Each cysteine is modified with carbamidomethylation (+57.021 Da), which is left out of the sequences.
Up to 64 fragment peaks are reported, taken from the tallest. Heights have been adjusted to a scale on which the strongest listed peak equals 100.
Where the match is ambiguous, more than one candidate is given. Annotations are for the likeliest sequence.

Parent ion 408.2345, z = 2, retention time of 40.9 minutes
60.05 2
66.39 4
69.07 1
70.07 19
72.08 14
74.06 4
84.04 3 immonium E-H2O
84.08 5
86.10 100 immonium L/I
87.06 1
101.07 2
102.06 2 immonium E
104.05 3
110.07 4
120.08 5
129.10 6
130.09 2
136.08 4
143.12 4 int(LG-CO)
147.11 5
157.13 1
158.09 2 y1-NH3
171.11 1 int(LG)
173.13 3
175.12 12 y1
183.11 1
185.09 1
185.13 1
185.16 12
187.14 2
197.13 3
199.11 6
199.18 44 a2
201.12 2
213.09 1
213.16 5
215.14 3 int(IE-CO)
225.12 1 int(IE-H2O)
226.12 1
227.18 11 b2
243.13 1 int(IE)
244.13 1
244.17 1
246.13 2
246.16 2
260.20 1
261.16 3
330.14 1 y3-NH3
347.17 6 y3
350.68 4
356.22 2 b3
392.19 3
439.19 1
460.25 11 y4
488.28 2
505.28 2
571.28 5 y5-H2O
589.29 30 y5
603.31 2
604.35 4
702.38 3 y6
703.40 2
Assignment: LIELGDR 0.95
PTMs: none
Molecular formula: C35H62N10O12
Monoisotopic mass: 814.4549 Da
Precursor error: -0.5 ppm
Share of listed intensity explained: 62%
Bond coverage: 5 of 6
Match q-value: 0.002
Observed mass: 814.454 Da

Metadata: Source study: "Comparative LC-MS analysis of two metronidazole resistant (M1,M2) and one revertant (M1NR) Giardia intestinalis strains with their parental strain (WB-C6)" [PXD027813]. Species of origin: Giardia lamblia ATCC 50803. Experimental condition: material: trophozoite cells; medium: TYI-S-33; strain: WB-C6; genotype: parental, metronidazole sensitive. The protease here was trypsin. Instrument: Q Exactive Plus; fragmentation: HCD.